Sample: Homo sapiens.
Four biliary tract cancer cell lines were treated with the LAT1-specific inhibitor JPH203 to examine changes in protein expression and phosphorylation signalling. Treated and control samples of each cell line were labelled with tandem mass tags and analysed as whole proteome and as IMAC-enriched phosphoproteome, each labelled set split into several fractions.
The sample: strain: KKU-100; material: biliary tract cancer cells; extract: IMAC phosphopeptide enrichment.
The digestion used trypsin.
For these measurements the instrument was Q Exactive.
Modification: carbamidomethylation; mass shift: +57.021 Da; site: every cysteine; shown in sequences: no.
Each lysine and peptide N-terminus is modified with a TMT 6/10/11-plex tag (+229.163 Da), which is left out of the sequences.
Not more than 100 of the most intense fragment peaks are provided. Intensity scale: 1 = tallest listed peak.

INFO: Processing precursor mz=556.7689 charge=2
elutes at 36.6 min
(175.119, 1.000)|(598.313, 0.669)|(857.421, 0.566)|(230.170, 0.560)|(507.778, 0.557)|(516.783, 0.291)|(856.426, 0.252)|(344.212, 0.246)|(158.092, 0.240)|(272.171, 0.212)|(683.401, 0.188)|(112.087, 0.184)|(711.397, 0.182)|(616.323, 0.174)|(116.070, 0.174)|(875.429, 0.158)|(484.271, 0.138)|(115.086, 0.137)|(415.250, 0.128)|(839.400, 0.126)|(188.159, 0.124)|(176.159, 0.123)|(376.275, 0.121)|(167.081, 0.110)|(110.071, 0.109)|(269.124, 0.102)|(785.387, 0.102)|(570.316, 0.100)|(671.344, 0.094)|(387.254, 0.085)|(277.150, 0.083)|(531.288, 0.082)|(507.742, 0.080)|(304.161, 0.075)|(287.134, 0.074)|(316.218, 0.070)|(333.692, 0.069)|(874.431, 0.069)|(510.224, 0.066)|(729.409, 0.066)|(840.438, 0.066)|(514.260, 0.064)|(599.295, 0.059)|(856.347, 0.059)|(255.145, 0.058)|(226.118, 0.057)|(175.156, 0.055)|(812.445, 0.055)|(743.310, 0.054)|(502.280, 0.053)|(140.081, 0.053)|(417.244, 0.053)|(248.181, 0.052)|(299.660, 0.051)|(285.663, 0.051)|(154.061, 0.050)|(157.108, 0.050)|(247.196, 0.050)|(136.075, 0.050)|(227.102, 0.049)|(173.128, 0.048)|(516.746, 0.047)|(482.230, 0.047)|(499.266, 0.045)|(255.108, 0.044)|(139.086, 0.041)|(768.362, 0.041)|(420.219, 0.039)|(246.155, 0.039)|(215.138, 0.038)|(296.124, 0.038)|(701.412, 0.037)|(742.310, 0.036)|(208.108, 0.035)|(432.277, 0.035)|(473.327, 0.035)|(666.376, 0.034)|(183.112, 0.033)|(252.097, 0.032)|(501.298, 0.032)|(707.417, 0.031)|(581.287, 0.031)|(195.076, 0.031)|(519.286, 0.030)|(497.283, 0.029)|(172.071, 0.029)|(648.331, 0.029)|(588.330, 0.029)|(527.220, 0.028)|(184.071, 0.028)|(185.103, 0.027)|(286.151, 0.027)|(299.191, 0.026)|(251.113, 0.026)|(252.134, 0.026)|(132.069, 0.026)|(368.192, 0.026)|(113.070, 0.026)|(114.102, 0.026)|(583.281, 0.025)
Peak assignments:
immonium R-NH3: 112.087
y1-H2O: 157.108
y1-NH3: 158.092
y1: 175.119
cleaved tag: 230.170
y2-H2O: 286.151
y2-NH3: 287.134
y2: 304.161
a1: 316.218
b1: 344.212
a2: 387.254
b2: 415.250
y3: 417.244
b3-H3PO4: 484.271
parent-H3PO4++: 507.778
y4-NH3: 514.260
y4: 531.288
b4-H3PO4: 598.313
y6-H3PO4: 671.344
b5-H3PO4: 711.397
b6-H3PO4: 840.438
Best candidate: NAS(+79.97)NLER
Confidence: confident
Other candidates: n/a
Mods: phosphorylation on S3
Elemental formula: C39[13C]4H75N13[15N]O18P
Precursor error: +0.6 ppm
Share of listed intensity explained: 45%
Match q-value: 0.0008
Protein: Leucine zipper protein 1 (LUZP1, Q86V48)
Location: 231-237
Precursor neutral mass: 1111.523 Da